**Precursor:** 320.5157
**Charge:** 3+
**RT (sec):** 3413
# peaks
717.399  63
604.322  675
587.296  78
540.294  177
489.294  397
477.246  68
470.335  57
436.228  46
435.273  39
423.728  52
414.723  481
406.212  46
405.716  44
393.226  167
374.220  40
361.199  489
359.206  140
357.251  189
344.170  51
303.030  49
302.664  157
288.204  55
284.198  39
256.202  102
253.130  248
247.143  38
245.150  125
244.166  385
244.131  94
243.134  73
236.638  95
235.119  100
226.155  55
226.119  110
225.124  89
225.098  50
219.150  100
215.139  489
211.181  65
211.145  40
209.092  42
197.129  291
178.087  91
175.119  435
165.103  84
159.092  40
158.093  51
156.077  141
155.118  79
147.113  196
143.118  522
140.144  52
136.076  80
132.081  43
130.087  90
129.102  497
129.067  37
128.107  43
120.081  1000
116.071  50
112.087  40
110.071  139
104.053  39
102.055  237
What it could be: {"LELDKWR": "99%"}
Mods: none
Chemical formula: C44H70N12O12
Mass error: +1.7 ppm
Backbone bonds with an ion: 6 of 6
Protein: Structural maintenance of chromosomes protein (A0A8R1WEN0)
Location: 899-905
Neutral mass: 958.525 Da
Assignments:
  604.322 y4
  215.139 a2
  361.199 y2
  414.723 y6-H2O²⁺
  175.119 y1
  489.294 y3
  102.055 imm. E
  302.664 y4²⁺
  359.206 y5²⁺
  245.150 y3²⁺
  236.638 y3-NH3²⁺
  225.124 b2-H2O
  587.296 y4-NH3
  243.134 b2
  717.399 y5
  423.728 y6²⁺
  344.170 y2-NH3
  158.093 y1-NH3
  159.092 imm. W
  112.087 imm. R-NH3

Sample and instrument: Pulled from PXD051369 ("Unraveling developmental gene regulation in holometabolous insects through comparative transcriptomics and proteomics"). The analysed material came from Bombyx mori. Experimental condition: material: whole animal; time: pupa, day 3 post-pupation; stage: pupa. Protease: trypsin. Run on Orbitrap Exploris 480, fragmented with HCD.